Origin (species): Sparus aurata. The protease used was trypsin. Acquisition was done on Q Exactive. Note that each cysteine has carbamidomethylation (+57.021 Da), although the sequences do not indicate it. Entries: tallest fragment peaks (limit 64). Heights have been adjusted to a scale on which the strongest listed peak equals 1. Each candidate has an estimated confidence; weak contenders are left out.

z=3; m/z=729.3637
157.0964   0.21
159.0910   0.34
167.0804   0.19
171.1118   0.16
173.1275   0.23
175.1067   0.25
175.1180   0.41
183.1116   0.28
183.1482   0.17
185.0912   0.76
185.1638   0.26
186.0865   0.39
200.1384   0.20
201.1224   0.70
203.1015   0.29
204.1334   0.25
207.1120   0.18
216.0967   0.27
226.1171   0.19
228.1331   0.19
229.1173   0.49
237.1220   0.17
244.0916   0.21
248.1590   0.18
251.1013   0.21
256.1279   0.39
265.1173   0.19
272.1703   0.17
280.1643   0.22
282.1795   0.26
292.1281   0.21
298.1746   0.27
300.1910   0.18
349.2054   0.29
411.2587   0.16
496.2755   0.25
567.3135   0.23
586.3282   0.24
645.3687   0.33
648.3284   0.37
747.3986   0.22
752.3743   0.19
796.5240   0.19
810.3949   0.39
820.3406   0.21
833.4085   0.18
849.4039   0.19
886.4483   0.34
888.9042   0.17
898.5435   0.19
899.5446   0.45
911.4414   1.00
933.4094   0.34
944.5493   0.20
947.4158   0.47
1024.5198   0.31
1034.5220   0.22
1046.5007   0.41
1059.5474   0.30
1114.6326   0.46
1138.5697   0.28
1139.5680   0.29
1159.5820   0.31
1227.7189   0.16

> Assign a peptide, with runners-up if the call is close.
TTAYQGLNAQNITNEAFTTK (99%)

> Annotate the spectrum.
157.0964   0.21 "n/a"
159.0910   0.34 "n/a"
167.0804   0.19 "n/a"
171.1118   0.16 "n/a"
173.1275   0.23 "n/a"
175.1067   0.25 "y3^2"
175.1180   0.41 "n/a"
183.1116   0.28 "n/a"
183.1482   0.17 "n/a"
185.0912   0.76 "b2-H2O"
185.1638   0.26 "n/a"
186.0865   0.39 "n/a"
200.1384   0.20 "n/a"
201.1224   0.70 "n/a"
203.1015   0.29 "b2"
204.1334   0.25 "n/a"
207.1120   0.18 "n/a"
216.0967   0.27 "n/a"
226.1171   0.19 "n/a"
228.1331   0.19 "n/a"
229.1173   0.49 "n/a"
237.1220   0.17 "n/a"
244.0916   0.21 "n/a"
248.1590   0.18 "y2"
251.1013   0.21 "n/a"
256.1279   0.39 "b3-H2O"
265.1173   0.19 "n/a"
272.1703   0.17 "n/a"
280.1643   0.22 "n/a"
282.1795   0.26 "n/a"
292.1281   0.21 "n/a"
298.1746   0.27 "n/a"
300.1910   0.18 "n/a"
349.2054   0.29 "y3"
411.2587   0.16 "n/a"
496.2755   0.25 "y4"
567.3135   0.23 "y5"
586.3282   0.24 "n/a"
645.3687   0.33 "n/a"
648.3284   0.37 "n/a"
747.3986   0.22 "n/a"
752.3743   0.19 "n/a"
796.5240   0.19 "n/a"
810.3949   0.39 "y7"
820.3406   0.21 "n/a"
833.4085   0.18 "n/a"
849.4039   0.19 "b8"
886.4483   0.34 "n/a"
888.9042   0.17 "n/a"
898.5435   0.19 "n/a"
899.5446   0.45 "n/a"
911.4414   1.00 "y8"
933.4094   0.34 "n/a"
944.5493   0.20 "n/a"
947.4158   0.47 "n/a"
1024.5198   0.31 "y9"
1034.5220   0.22 "n/a"
1046.5007   0.41 "n/a"
1059.5474   0.30 "n/a"
1114.6326   0.46 "n/a"
1138.5697   0.28 "y10"
1139.5680   0.29 "y10 13C"
1159.5820   0.31 "n/a"
1227.7189   0.16 "n/a"

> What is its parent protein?
Rab11 family-interacting protein 1-like (rab11fip1a, A0A671U9P5), residues 1034 to 1053.

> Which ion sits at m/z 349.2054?
It is y3 at m/z 349.2054: the last 3 residues (TTK), charge 1+.

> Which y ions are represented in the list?
y2, y3, y4, y5, y7, y8, y9 and y10.